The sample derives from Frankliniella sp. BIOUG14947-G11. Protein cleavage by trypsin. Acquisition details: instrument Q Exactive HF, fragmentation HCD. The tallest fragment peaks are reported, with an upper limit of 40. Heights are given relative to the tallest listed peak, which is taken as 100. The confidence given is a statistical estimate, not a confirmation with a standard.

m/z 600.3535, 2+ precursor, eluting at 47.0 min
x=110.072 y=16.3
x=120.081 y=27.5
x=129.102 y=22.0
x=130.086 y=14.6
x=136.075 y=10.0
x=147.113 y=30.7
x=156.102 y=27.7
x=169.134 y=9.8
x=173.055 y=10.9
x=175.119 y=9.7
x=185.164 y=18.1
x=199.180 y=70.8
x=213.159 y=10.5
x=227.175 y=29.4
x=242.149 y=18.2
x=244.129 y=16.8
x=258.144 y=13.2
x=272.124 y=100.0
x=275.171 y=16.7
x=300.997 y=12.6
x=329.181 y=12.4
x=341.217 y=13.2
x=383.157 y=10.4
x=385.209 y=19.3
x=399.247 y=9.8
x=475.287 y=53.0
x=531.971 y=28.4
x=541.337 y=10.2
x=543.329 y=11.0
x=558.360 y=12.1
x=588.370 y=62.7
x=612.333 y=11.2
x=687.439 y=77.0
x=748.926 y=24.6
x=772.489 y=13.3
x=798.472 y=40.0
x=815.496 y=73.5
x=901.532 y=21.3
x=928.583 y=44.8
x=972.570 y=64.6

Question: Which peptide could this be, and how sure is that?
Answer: GDVLQVIK[Lactyl]QK
Reliability: 0.90
Runners-up: -

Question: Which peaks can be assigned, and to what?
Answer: 129.102 y1-18; 130.086 y1-17; 147.113 y1; 173.055 b2; 185.164 internal VL-28; 213.159 internal VL; 242.149 internal LQ; 244.129 a3; 258.144 y2-17; 272.124 b3; 275.171 y2; 329.181 internal K[Lactyl]Q; 341.217 internal VLQ; 385.209 b4; 475.287 y3; 541.337 internal QVIK[Lactyl]; 588.370 y4; 612.333 b6; 687.439 y5; 798.472 y6-17; 815.496 y6; 928.583 y7

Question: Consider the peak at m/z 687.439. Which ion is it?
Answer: The ion y5 gives the peak at m/z 687.439; it corresponds to the last 5 residues (VIKQK), charge 1+.